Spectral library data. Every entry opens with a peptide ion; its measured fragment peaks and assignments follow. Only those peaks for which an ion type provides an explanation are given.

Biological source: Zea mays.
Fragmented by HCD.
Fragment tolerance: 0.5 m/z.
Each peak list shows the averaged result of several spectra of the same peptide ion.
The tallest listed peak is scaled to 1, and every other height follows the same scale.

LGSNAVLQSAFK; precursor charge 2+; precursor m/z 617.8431
143.10=0.142 <a2> / 147.16=0.207 <y1> / 171.11=0.273 <b2> /
294.21=0.198 <y2> / 355.18=0.216 <b4-NH3> / 365.25=0.133 <y3> /
426.24=0.175 <b5-NH3> / 443.31=0.133 <b5> / 452.29=0.384 <y4> /
563.40=0.160 <y5-NH3> / 580.36=0.252 <y5> / 693.49=1.000 <y6> /
694.45=0.240 <y6 iso1> / 792.57=0.757 <y7> / 793.58=0.259 <y7 iso1> /
863.59=0.335 <y8> / 977.64=0.162 <y9> / 1121.70=0.242 <y11>
Confidence: 0.99